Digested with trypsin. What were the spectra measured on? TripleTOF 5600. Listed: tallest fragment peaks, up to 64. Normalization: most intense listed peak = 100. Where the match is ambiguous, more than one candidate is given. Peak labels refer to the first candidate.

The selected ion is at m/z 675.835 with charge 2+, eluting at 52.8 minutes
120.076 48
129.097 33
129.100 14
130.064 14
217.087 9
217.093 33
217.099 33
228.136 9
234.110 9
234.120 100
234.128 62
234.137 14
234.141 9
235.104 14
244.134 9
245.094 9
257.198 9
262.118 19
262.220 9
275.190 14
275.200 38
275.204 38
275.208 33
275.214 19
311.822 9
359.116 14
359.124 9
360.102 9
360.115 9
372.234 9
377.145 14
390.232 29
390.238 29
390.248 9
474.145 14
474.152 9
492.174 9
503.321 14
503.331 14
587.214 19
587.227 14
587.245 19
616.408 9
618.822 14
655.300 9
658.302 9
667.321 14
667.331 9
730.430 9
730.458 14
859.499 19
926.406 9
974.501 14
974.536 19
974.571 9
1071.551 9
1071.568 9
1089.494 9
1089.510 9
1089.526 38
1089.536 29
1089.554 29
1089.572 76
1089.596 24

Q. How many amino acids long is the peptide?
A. 11 residues.

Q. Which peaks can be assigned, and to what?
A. 275.208 -> y_2 | 390.232 -> y_3 | 503.321 -> y_4 | 616.408 -> y_5 | 730.458 -> y_6 | 859.499 -> y_7 | 974.501 -> y_8 | 1089.536 -> y_9 | 262.118 -> b_2 | 377.145 -> b_3 | 492.174 -> b_4 | 257.198 -> y_2-H2O | 1071.551 -> y_9-H2O | 245.094 -> b_2-NH3 | 360.115 -> b_3-NH3 | 474.152 -> b_4-H2O | 234.120 -> a_2 | 667.321 -> prec-NH3^2 | 360.102 -> DDE internal | 474.145 -> DDEN internal

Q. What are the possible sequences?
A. NFDDENLIDKK
Certainty: 0.99